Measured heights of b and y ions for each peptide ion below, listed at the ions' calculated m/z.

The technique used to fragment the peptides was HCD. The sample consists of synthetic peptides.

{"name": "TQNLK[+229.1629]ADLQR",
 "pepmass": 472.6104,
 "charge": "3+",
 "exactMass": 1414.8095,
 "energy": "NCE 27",
 "mass": [593.859,480.295,230.114,536.837,602.326,416.262,531.289,344.156,175.119,657.888,407.753,303.178,457.241],
 "abundance": [999,320,240,200,180,100,70,60,40,40,30,10,10],
 "label": ["y8²⁺","y6²⁺","b2","y7²⁺","y5","y3","y4","b3","y1","y9²⁺","b5²⁺","y2","b4"]}

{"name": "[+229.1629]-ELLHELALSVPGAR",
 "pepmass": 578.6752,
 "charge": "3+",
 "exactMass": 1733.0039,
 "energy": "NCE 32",
 "mass": [426.245,518.305,482.787,361.724,770.452,586.331,585.381,699.415,400.230,883.536,1012.579,499.299,722.440,574.847,472.297,618.363,175.119,851.482,359.213,1035.604],
 "abundance": [999,529,490,440,410,350,330,330,250,230,120,90,80,70,50,40,30,30,10,10],
 "label": ["b5²⁺","b7²⁺","b6²⁺","b4²⁺","y8","y6","b3","y7","y4","y9","y10","y5","b4","b8²⁺","b2","b9²⁺","y1","b5","b1","b7"]}

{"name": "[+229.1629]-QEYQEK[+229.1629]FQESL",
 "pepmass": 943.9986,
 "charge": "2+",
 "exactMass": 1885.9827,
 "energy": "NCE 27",
 "mass": [834.935,878.451,770.414,487.271,706.385,632.851,358.229,907.436,980.561,1400.726,650.335,778.393,1109.604,1529.769,1237.663,1411.762,476.235,1264.694],
 "abundance": [999,539,460,230,230,210,170,140,130,90,70,70,50,50,40,30,20,20],
 "label": ["b9²⁺","b10²⁺","b8²⁺","b2","b7²⁺","b6²⁺","b1","b5","y6","y9","b3","b4","y7","y10","y8","b7","y4","b6"]}

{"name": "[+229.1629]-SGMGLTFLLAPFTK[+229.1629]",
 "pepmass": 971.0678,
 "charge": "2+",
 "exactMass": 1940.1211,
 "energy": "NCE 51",
 "mass": [562.286,675.370,374.224,505.264,776.417,317.202,376.276,923.486,721.445,477.323,624.392,1036.570,792.482],
 "abundance": [999,599,569,549,539,360,240,170,120,110,60,50,20],
 "label": ["b4","b5","b2","b3","b6","b1","y1","b7","y4","y2","y3","b8","y5"]}

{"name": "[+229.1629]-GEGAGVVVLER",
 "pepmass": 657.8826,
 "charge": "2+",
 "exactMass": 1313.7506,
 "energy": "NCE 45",
 "mass": [175.119,700.383,601.314,799.451,899.531,416.234,898.520,473.256,771.472,417.246,516.314,544.293,287.192,304.162,615.382,714.451,1011.604,1028.573,842.509],
 "abundance": [999,989,859,629,290,220,220,190,170,160,160,140,130,90,80,70,60,60,40],
 "label": ["y1","b6","b5","b7","y9","b2","b8","b3","y7","y3","y4","b4","b1","y2","y5","y6","b9","y10","y8"]}

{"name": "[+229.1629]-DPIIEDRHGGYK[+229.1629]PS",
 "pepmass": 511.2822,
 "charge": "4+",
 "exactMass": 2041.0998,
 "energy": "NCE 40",
 "mass": [345.197,203.103,442.250,555.334,614.009,687.852,744.394,623.331,534.798,565.817,660.349,560.361,668.418,797.461,912.488,741.881,837.467,487.766,646.360,974.526,106.050,402.554,421.561,440.568,603.327,780.445,631.838,723.424],
 "abundance": [999,939,679,589,290,280,230,180,130,120,110,70,60,50,50,40,40,30,30,30,20,20,20,20,20,20,10,10],
 "label": ["b1","y2","b2","b3","b12³⁺","y10²⁺","y11²⁺","y9²⁺","b7²⁺","y8²⁺","b10²⁺","y3","b4","b5","b6","b11²⁺","y6","y7²⁺","b13³⁺","y7","y1","b8³⁺","b9³⁺","b10³⁺","b8²⁺","y5","b9²⁺","y4"]}

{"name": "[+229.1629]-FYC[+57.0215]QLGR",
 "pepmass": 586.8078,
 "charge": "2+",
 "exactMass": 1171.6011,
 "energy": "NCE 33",
 "mass": [175.119,828.391,796.377,377.239,540.302,700.333,998.497,941.475,633.314,232.140,345.224],
 "abundance": [999,999,719,699,500,450,440,420,260,190,120],
 "label": ["y1","b4","y6","b1","b2","b3","b6","b5","y5","y2","y3"]}

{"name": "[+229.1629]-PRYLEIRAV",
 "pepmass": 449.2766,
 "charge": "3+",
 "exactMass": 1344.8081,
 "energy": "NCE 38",
 "mass": [444.761,458.309,587.351,700.435,501.303,118.086,380.239,189.123,345.224,863.499,323.697,888.514],
 "abundance": [999,604,581,302,209,116,116,93,93,93,70,70],
 "label": ["b5²⁺","y4","y5","y6","b6²⁺","y1","b4²⁺","y2","y3","y7","b3²⁺","b5"]}

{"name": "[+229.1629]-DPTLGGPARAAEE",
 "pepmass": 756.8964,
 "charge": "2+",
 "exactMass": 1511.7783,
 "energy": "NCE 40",
 "mass": [345.197,1168.596,770.425,857.411,656.382,713.403,543.298,547.811,683.370,970.495,800.390,743.368,1071.543,442.250,938.514,148.060,575.278,583.330,618.849],
 "abundance": [999,769,230,160,110,110,100,100,70,70,60,50,50,30,30,20,20,20,20],
 "label": ["b1","y12","b6","y9","b4","b5","b3","b9²⁺","b12²⁺","y10","y8","y7","y11","b2","b8","y1","y5","b10²⁺","b11²⁺"]}

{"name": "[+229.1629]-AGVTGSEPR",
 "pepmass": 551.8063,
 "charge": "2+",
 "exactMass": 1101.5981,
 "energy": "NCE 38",
 "mass": [272.172,831.441,175.119,702.398,457.297,615.366,802.405,301.207,358.229,646.315,558.345],
 "abundance": [999,440,220,120,80,70,70,60,50,50,30],
 "label": ["y2","b7","y1","b6","b3","b5","y8","b1","b2","y6","b4"]}

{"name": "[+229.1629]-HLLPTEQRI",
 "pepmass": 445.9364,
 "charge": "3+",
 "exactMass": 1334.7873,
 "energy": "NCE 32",
 "mass": [480.313,367.229,743.405,372.206,646.352,593.397,416.262,545.304,240.660,184.118,297.202,288.203],
 "abundance": [999,869,759,370,370,300,170,160,110,40,30,10],
 "label": ["b2","b1","y6","y6²⁺","y5","b3","y3","y4","b2²⁺","b1²⁺","b3²⁺","y2"]}

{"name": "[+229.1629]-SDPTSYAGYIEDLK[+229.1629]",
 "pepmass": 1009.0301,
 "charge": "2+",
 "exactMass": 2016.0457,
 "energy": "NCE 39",
 "mass": [432.229,1009.577,489.360,376.276,604.387,317.202,1066.598,717.362,733.429,846.513,880.425,1585.831,630.330,951.462,1171.547,1137.635,1528.700,1284.631,1300.699],
 "abundance": [999,789,529,430,150,140,130,100,90,90,90,90,80,80,80,70,60,40,40],
 "label": ["b2","y6","y2","y1","y3","b1","y7","b5","y4","y5","b6","y12","b4","b7","b9","y8","b12","b10","y9"]}

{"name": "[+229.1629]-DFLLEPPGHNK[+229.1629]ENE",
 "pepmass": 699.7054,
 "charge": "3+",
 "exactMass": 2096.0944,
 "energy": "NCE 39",
 "mass": [605.350,492.266,718.434,847.476,345.197,625.820,862.447,500.256,577.294,748.404,1153.580,1056.527,528.767,999.506,1250.633,148.060,944.529,618.335],
 "abundance": [999,639,500,440,410,190,140,110,90,90,90,70,40,40,30,20,20,10],
 "label": ["b3","b2","b4","b5","b1","y9²⁺","y5","y6²⁺","y8²⁺","y4","y8","y7","y7²⁺","y6","y9","y1","b6","b9²⁺"]}